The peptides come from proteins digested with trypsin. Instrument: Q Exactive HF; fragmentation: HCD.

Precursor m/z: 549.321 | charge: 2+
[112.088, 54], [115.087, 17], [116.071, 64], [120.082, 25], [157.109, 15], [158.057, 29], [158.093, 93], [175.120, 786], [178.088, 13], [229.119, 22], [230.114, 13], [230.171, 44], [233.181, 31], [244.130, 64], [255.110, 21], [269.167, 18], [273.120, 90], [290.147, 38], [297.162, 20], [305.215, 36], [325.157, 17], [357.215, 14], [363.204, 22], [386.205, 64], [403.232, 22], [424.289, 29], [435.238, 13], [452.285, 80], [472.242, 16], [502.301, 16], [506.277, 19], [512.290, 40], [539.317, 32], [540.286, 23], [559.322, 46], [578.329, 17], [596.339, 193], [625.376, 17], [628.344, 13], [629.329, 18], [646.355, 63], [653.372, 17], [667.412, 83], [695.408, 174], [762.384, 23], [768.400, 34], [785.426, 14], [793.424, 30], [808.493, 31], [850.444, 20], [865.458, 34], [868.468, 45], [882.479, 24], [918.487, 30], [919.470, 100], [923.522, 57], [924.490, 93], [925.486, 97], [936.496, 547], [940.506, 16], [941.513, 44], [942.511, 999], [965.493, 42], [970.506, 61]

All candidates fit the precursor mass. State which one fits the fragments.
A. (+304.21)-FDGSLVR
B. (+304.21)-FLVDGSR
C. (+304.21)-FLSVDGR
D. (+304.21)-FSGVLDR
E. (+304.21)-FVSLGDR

Final answer: D, (+304.21)-FSGVLDR.

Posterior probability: 99%
Peak assignments: 175.120 y1 | 290.147 y2 | 403.232 y3 | 502.301 y4 | 559.322 y5 | 646.355 y6 | 452.285 b1 | 539.317 b2 | 596.339 b3 | 695.408 b4 | 808.493 b5 | 923.522 b6 | 157.109 y1-H2O | 158.093 y1-NH3 | 273.120 y2-NH3 | 386.205 y3-NH3 | 628.344 y6-H2O | 629.329 y6-NH3 | 578.329 b3-H2O | 424.289 a1 | 667.412 a4 | 244.130 int SGV | 357.215 int SGVL | 112.088 R-NH3 immonium | 120.082 F immonium | 305.215 tag ion